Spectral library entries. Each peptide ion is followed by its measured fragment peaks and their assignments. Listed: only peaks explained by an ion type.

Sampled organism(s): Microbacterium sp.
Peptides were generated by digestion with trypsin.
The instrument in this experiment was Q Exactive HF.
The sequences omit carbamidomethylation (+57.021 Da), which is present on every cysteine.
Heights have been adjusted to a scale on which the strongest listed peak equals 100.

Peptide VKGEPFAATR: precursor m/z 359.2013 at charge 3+
84.08 17 imm K-NH3
115.09 30 int AA-CO
120.08 100 imm F
143.08 2 int AA
158.09 8 y1-NH3
175.12 37 y1
217.13 7 int PF-CO
228.17 3 b2
245.13 4 int PF
256.15 2 b5^2+
259.14 14 y2-NH3
276.17 18 y2
284.12 4 int GEP
315.17 2 int KGE
329.19 3 y3-H2O
330.18 6 y3-NH3
347.20 56 y3
401.22 4 y4-NH3
412.22 8 int KGEP
414.23 11 b4
418.24 95 y4
511.29 12 b5
565.31 10 y5
658.35 4 b6
Confidence: highly likely
Runners-up: KVGEPFAATR (less likely)

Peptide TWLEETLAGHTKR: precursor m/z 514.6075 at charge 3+
110.07 6 imm H
129.07 49 int AG
159.09 11 imm W
175.12 26 y1
187.14 6 int TL-CO
215.14 37 int TL
243.13 27 int LE
259.09 8 int EE
260.14 100 a2
288.13 67 b2
372.18 7 int LEE
571.30 6 y10^2+
598.34 53 y5
627.84 27 y11^2+
669.38 56 y6
782.46 11 y7
883.50 33 y8
1012.55 24 y9
Confidence: almost certain

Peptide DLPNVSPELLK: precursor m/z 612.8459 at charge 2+
86.10 29 imm L/I
129.10 7 y1-H2O
130.09 8 y1-NH3
147.11 8 y1
184.11 12 int PN-CO
201.12 100 a2
212.10 87 int PN
227.10 10 int PE
229.12 13 b2
260.20 13 y2
311.17 31 int PNV
498.79 31 y9^2+
599.38 50 y5
624.29 8 int PNVSPE
686.41 49 y6
785.48 36 y7
899.52 44 y8
996.57 37 y9
Confidence: almost certain